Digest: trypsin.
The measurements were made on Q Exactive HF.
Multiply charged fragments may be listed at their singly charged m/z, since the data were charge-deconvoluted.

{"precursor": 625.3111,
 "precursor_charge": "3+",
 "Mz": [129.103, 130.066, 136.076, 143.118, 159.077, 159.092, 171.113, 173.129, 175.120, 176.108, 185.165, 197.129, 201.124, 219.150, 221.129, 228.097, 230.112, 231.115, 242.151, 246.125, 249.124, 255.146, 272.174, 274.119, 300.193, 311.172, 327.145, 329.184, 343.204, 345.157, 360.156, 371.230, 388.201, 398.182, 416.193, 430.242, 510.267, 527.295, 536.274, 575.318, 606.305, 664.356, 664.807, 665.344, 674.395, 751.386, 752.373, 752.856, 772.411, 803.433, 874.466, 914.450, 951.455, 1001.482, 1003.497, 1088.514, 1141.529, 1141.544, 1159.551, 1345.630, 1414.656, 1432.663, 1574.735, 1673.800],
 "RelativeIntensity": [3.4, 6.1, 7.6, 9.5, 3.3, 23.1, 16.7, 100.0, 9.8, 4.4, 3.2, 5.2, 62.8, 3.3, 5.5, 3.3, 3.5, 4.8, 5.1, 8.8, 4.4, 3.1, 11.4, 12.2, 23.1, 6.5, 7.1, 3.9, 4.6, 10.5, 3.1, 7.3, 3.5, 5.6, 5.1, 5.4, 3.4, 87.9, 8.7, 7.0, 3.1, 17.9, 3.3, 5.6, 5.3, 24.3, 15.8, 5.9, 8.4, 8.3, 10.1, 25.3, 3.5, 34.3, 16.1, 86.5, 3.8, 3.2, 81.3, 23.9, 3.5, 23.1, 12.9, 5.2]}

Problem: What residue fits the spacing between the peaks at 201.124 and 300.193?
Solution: For a gap of 99.069, the match is valine (V), with residue mass 99.068.

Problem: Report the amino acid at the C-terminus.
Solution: R = arginine.

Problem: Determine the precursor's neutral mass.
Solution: 1872.911 Da; that is (m/z − 1.00728) times 3.

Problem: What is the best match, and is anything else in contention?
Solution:
1. SIVAASWASSYSHPSAPR [very strong, 99%]

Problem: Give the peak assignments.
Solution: 175.120 = y1, 272.174 = y2, 430.242 = y4, 527.295 = y5, 664.356 = y6, 751.386 = y7, 914.450 = y8, 1001.482 = y9, 1088.514 = y10, 1159.551 = y11, 1345.630 = y12, 1432.663 = y13, 1574.735 = y15, 1673.800 = y16, 201.124 = b2, 300.193 = b3, 371.230 = b4, 255.146 = y2-NH3, 510.267 = y5-NH3, 1141.544 = y11-H2O, 664.807 = y12-NH3 2+, 1414.656 = y13-H2O, 173.129 = a2, 143.118 = internal VA-CO, 159.077 = internal AS, 171.113 = internal VA, 230.112 = internal AAS, 242.151 = internal VAA, 246.125 = internal SW-CO, 274.119 = internal SW, 327.145 = internal ASW-H2O, 329.184 = internal VAAS, 345.157 = internal ASW, 416.193 = internal AASW, 136.076 = Y immonium, 159.092 = W immonium

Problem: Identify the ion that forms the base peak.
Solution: m/z 173.129 is labelled a2, which refers to the first 2 residues (SI), charge 1+, minus CO.

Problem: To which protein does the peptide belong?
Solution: Secreted protein (SRIMR7_38475, A0ABY3ZCP7), residues 178 to 195.